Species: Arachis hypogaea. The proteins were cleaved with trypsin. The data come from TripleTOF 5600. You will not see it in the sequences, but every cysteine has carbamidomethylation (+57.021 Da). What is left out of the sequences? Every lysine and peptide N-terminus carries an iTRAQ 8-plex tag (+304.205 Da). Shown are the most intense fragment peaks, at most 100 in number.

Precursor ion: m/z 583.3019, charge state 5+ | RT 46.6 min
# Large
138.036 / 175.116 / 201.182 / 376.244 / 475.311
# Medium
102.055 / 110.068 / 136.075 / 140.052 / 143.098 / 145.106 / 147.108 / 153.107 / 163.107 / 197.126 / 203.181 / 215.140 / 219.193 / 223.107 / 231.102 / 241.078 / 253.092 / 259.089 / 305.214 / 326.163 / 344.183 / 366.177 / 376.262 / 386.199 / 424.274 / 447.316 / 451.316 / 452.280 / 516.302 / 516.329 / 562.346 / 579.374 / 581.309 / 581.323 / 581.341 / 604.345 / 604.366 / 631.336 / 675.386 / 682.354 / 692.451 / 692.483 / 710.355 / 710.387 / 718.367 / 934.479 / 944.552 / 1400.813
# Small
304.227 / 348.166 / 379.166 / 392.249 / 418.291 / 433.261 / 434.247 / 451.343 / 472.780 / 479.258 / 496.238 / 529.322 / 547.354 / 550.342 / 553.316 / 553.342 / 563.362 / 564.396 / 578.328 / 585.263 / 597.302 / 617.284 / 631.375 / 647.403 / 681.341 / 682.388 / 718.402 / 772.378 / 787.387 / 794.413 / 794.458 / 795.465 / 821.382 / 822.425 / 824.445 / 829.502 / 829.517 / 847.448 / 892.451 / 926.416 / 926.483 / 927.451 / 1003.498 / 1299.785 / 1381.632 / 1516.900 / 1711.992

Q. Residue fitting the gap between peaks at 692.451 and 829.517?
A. The two peaks differ by 137.066; this matches histidine (H), residue mass 137.059.

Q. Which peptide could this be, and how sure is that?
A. AVEEGGSSYNTLTELIDHLQK
Confidence: 99%

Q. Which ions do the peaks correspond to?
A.
| m/z | ion |
|---|---|
| 451.316 | y1 |
| 579.374 | y2 |
| 692.451 | y3 |
| 829.517 | y4 |
| 944.552 | y5 |
| 472.780 | y5^2+ |
| 529.322 | y6^2+ |
| 1400.813 | y9 |
| 376.244 | b1 |
| 475.311 | b2 |
| 604.366 | b3 |
| 847.448 | b6 |
| 934.479 | b7 |
| 562.346 | y2-NH3 |
| 1003.498 | b8-H2O |
| 1381.632 | b11-H2O |
| 447.316 | a2 |
| 344.183 | internal-LTE |
| 366.177 | internal-IDH |
| 479.258 | internal-LIDH |
| 102.055 | imm(E) |
| 136.075 | imm(Y) |
| 305.214 | tag ion |

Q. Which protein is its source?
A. Glycosyltransferase (Ahy_B09g096031, A0A444XIE1), residues 473 to 493.

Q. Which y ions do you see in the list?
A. y1, y2, y3, y4, y5, y6 and y9.